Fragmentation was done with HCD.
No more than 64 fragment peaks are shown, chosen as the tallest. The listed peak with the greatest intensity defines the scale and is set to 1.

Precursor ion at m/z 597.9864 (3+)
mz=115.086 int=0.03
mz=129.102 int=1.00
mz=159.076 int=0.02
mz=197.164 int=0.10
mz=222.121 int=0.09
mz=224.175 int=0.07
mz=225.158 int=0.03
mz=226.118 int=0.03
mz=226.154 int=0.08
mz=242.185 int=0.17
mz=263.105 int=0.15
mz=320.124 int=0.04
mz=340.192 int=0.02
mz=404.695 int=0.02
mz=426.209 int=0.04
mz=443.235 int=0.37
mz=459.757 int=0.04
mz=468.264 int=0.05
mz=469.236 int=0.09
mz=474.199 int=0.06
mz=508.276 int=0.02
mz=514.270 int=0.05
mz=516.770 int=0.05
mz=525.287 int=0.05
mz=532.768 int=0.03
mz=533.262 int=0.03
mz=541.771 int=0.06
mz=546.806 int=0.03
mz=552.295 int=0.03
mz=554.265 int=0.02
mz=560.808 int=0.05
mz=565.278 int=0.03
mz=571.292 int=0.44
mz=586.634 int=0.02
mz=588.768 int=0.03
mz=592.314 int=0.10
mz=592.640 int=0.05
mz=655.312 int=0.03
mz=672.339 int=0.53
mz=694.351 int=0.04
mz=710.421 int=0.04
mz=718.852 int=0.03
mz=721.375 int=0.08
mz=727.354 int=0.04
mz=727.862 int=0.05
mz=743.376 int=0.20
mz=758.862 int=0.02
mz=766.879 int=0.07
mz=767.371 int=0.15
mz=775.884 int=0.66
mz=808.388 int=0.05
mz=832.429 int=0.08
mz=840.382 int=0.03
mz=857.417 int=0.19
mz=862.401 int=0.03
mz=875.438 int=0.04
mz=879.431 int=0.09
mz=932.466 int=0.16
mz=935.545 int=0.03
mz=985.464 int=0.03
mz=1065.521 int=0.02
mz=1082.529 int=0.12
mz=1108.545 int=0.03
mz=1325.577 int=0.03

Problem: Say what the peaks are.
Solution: 443.235 y4, 222.121 y4²⁺, 514.270 y5 +A, 571.292 y6 +G, 672.339 y7 +T, 743.376 y8 +A, 857.417 y9 +N, 985.464 y10 +Q, 1082.529 y11 +P, 541.771 y11²⁺, 727.354 y14²⁺ +KNE, 775.884 y15²⁺ +P, 832.429 y16²⁺ +L, 242.185 b2 +KL, 710.421 b6, 468.264 b8²⁺ +PQ, 525.287 b9²⁺ +N, 560.808 b10²⁺ +A, 426.209 y4-NH3, 554.265 y6-NH3, 655.312 y7-NH3, 840.382 y9-NH3, 532.768 y11-H2O²⁺, 533.262 y11-NH3²⁺, 718.852 y14-NH3²⁺, 766.879 y15-H2O²⁺, 767.371 y15-NH3²⁺, 224.175 b2-H2O, 225.158 b2-NH3, 459.757 b8-NH3²⁺, 516.770 b9-NH3²⁺, 552.295 b10-NH3²⁺, 592.314 parent-NH3³⁺, 159.076 internal-TG, 226.118 internal-PQ, 226.154 internal-PK, 469.236 internal-PKNE, 694.351 internal-PKNEPQ, 727.862 y14²⁺ M+1

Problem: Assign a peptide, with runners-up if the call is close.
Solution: {"KLPKNEPQNATGAPGRN": "99%"}